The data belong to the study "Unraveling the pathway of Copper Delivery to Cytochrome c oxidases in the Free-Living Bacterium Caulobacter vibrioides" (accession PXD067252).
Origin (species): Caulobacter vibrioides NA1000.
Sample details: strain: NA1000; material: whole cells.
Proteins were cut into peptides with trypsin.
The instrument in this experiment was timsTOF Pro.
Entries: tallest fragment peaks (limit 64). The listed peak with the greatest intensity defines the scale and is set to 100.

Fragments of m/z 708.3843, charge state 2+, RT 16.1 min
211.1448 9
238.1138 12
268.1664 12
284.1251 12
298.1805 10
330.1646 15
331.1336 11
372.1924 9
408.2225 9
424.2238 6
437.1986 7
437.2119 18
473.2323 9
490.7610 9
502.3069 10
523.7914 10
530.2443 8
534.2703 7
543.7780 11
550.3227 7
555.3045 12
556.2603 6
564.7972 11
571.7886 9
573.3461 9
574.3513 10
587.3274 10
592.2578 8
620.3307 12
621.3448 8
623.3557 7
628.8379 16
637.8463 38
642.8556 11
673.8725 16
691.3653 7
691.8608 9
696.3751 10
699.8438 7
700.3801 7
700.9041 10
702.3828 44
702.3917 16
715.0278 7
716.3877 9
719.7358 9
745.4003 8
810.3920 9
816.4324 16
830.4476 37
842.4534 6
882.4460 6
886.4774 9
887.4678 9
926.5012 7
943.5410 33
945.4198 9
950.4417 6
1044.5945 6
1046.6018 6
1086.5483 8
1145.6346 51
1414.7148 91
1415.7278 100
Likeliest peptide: AAQTTLQEAQAKR
ID confidence: very strong
Not ruled out: none found
Modified residues: none; Calculated mass: 1414.7528 Da; Mass error: +0.9 ppm; Matched intensity: 24%; Backbone bonds with an ion: 7 of 12; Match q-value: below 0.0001; Protein match: Serine--tRNA ligase (serS, B8GX53); Location: 39-51; Precursor neutral mass: 1414.754 Da
What each peak is:
- y10, 1145.6346
- y7, 830.4476
- y8, 943.5410
- y11-NH3++, 628.8379
- y6, 702.3917
- y10-NH3++, 564.7972
- y4, 502.3069
- b7-H2O, 696.3751
- b5, 473.2323
- b4, 372.1924
- y5, 573.3461
- y8-NH3, 926.5012
- y9, 1044.5945